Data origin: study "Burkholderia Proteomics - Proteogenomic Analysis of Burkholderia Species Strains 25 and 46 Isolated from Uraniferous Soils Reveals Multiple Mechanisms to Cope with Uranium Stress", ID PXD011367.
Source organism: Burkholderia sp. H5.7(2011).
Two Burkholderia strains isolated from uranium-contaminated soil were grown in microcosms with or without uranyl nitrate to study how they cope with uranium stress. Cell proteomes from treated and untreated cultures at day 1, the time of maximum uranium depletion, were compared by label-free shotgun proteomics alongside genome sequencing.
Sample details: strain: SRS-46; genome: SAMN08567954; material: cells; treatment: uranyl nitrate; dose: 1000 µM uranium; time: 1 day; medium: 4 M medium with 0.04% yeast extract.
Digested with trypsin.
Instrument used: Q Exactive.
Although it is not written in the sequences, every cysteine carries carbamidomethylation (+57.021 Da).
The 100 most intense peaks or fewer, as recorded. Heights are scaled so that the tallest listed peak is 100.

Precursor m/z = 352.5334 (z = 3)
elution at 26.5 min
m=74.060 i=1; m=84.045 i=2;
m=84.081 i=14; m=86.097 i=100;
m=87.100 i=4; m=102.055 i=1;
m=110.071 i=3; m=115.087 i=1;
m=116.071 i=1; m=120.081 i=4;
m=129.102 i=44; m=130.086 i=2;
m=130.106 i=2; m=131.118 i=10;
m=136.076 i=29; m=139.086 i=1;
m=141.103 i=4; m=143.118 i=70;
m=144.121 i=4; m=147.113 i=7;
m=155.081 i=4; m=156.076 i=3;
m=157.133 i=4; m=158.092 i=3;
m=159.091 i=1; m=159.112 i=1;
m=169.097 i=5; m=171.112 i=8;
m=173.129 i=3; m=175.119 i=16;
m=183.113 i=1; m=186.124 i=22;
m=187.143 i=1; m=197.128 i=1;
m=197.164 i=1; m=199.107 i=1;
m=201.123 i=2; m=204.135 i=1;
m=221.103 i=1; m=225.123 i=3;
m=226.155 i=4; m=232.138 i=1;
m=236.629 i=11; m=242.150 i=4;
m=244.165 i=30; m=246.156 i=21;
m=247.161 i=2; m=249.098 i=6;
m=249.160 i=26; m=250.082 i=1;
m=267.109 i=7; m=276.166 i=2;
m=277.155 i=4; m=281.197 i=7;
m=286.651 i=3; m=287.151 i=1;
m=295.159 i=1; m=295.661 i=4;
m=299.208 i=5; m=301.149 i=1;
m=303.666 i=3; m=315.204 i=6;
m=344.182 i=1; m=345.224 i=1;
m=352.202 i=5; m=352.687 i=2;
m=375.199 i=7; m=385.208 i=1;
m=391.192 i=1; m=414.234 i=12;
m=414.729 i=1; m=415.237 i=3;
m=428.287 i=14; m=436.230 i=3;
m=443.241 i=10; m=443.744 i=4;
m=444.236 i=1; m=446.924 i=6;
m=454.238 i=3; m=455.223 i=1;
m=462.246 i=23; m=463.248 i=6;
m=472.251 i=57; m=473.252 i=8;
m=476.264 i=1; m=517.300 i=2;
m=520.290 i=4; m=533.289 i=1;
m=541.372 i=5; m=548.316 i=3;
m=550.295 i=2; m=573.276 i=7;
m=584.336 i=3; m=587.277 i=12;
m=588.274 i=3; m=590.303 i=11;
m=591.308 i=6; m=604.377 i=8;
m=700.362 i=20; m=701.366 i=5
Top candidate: GLGKLDPEAR
Assignment confidence: secure
Close rivals: nothing close
Molecular formula: C45H78N14O15
Calculated mass: 1054.5771 Da
Explained intensity: 54%
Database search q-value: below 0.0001
Neutral mass: 1054.578 Da
Order not shown by the fragments: G1-L2
Fragment ions:
| m/z | ion |
|---|---|
| 84.045 | imm E-H2O |
| 84.081 | imm K-NH3 |
| 86.097 | imm L/I |
| 87.100 | imm L/I isotope |
| 102.055 | imm E |
| 143.118 | a2 |
| 144.121 | a2 isotope |
| 158.092 | y1-NH3 |
| 171.112 | b2 |
| 175.119 | y1 |
| 186.124 | int(GK) |
| 226.155 | b5-H2O++ |
| 236.629 | y4++ |
| 246.156 | y2 |
| 247.161 | y2 isotope |
| 299.208 | int(LGK) |
| 375.199 | y3 |
| 414.234 | int(GKLD) |
| 414.729 | y7++ |
| 415.237 | int(GKLD) isotope |
| 443.241 | y8++ |
| 443.744 | y8++ isotope |
| 454.238 | y4-H2O |
| 455.223 | y4-NH3 |
| 472.251 | y4 |
| 473.252 | y4 isotope |
| 584.336 | b6 |
| 587.277 | y5 |
| 700.362 | y6 |
| 701.366 | y6 isotope |